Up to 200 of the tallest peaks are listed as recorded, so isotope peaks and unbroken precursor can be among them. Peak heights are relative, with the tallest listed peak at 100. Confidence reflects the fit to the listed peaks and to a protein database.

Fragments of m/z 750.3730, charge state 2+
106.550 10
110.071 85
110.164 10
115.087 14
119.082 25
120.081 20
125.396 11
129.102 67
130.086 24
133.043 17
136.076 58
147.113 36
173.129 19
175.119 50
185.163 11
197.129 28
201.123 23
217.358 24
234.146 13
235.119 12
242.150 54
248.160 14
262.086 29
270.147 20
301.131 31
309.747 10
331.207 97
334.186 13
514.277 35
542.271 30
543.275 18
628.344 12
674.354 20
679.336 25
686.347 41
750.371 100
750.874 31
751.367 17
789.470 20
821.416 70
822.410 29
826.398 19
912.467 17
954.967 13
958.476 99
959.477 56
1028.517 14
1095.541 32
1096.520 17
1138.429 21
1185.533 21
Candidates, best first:
1. AAVYHHFIS[Formyl]DGVR - high, 85%
Mods: formylation on S9
Share of listed intensity explained: 60%
Bonds covered: 7 of 12
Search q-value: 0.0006
From protein: Complement C3 (C3, P01024)
Location: 914-926
Species: Homo sapiens
Measured neutral mass: 1498.731 Da
Order not shown by the fragments: A1-V3, I8-D10, G11-V12
Marked peaks:
- 175.119: y(1)
- 331.207: y(3)
- 674.354: y(6)
- 821.416: y(7)
- 958.476: y(8)
- 1095.541: y(9)
- 242.150: b(3)
- 542.271: b(5)
- 679.336: b(6)
- 826.398: b(7)
- 115.087: a(2)
- 514.277: a(5)
- 750.371: precursor++
- 301.131: int(YH)
- 110.071: immonium H
- 120.081: immonium F
- 136.076: immonium Y
- 543.275: b(5) isotope
- 750.874: precursor++ isotope
- 959.477: y(8) isotope

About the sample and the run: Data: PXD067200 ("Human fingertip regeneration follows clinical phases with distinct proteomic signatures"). This sample is of Homo sapiens origin. Digested with trypsin. The measurements were made on Q Exactive HF.